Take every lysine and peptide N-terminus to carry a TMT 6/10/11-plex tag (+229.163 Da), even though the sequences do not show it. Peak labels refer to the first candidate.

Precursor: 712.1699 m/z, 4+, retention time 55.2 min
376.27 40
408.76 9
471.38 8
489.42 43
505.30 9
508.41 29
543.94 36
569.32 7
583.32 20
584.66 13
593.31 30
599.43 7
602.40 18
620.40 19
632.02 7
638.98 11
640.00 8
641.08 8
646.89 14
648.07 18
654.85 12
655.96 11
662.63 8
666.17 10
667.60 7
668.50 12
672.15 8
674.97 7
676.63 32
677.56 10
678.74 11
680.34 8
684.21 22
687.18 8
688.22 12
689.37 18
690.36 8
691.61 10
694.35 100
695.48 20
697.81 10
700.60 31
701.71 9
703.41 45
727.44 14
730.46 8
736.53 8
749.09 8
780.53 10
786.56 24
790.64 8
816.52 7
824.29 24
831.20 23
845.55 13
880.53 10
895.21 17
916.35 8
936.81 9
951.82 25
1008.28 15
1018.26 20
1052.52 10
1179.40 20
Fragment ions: 376.27 is y1; 471.38 is y2-H2O; 489.42 is y2; 543.94 is b9++; 602.40 is y3; 688.22 is y10++; 700.60 is b12++; 727.44 is b5-H2O or b13-H2O++; 730.46 is y4; 736.53 is b13++; 816.52 is b6; 831.20 is y13++; 845.55 is b15++; 880.53 is y14++; 895.21 is b16++; 916.35 is y15++; 951.82 is y16++ or b17++; 1008.28 is b18++; 1179.40 is b21++
Interpretation: VETDAAQAAVQSAFAVLLTQLIK (high)
Theoretical neutral mass: 2844.6366 Da
Mass error: +4.9 ppm
Intensity explained: 33%
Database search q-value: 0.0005
Protein match: Cyclin-dependent kinase 13 (CDK13, Q14004)
Protein positions: 1170-1192
Precursor neutral mass: 2844.650 Da
Stretches of unproven order: V1-A6, Q7-A8, Q11-S12, F14-A15

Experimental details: The sample derives from Homo sapiens. Proteolytic enzyme: trypsin. Spectra were recorded on Orbitrap Fusion Lumos using CID fragmentation. Low-resolution MS/MS; allow 0.5 m/z on fragment masses.